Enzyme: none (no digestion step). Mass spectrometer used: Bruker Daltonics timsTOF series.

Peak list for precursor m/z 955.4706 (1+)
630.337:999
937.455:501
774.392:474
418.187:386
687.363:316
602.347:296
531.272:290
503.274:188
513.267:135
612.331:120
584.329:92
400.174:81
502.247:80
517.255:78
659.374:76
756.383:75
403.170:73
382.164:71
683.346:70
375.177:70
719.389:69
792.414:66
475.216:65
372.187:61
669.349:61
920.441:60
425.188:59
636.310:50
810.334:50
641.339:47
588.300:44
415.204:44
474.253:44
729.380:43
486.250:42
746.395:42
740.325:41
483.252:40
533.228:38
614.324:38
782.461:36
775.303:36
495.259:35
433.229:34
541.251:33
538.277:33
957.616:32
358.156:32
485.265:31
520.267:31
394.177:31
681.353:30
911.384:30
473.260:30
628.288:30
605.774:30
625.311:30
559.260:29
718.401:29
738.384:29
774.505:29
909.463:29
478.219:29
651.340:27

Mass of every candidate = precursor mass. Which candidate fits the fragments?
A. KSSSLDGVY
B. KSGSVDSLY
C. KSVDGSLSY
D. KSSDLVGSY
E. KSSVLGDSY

Option D.

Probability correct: 0.99
Assignments: b4-H2O+ at 400.174 | SSDL internal at 403.170 | b4+ at 418.187 | y4+ at 425.188 | a5+ at 503.274 | b5-H2O+ at 513.267 | y5-H2O+ at 520.267 | b5+ at 531.272 | y5+ at 538.277 | a6+ at 602.347 | b6-H2O+ at 612.331 | b6+ at 630.337 | b7-H2O+ at 669.349 | b7+ at 687.363 | y7+ at 740.325 | a8+ at 746.395 | b8-H2O+ at 756.383 | b8+ at 774.392 | prec-H2O+ at 937.455